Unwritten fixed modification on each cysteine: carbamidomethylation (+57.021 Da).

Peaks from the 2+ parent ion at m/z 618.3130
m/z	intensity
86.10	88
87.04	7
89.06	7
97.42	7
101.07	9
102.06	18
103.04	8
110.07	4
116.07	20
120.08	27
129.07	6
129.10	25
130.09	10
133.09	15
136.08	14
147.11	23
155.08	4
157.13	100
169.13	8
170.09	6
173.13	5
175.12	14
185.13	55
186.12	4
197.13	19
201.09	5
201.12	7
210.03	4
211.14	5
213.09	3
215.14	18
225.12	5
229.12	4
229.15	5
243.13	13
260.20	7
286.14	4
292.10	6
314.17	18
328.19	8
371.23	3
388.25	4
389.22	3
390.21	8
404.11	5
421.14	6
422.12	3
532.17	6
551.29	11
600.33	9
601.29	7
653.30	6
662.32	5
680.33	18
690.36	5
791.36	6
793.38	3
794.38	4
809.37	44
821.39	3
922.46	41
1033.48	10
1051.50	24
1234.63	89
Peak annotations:
  147.11 y1
  260.20 y2
  388.25 y3
  551.29 y4
  680.33 y5
  809.37 y6
  922.46 y7
  1051.50 y8
  185.13 b2
  314.17 b3
  129.10 y1-H2O
  130.09 y1-NH3
  371.23 y3-NH3
  662.32 y5-H2O
  791.36 y6-H2O
  1033.48 y8-H2O
  157.13 a2
  215.14 int LE-CO
  225.12 int LE-H2O
  243.13 int LE
  292.10 int M(+31.99)Q
  404.11 int EEM(+31.99)-H2O
  421.14 int EM(+31.99)Q
  422.12 int EEM(+31.99)
  86.10 imm. L/I
  101.07 imm. Q
  102.06 imm. E
Best match: ALEIEEM(+31.99)QLK
Certainty: 90%
PTMs: dioxidation on M7 | Share of listed intensity explained: 61% | Neutral mass: 1234.611 Da | Stretches of unproven order: A1-L2

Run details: Protein cleavage by trypsin. The spectra were recorded on Q Exactive. Fragments with a clear isotope pattern were recalculated as singly charged ions.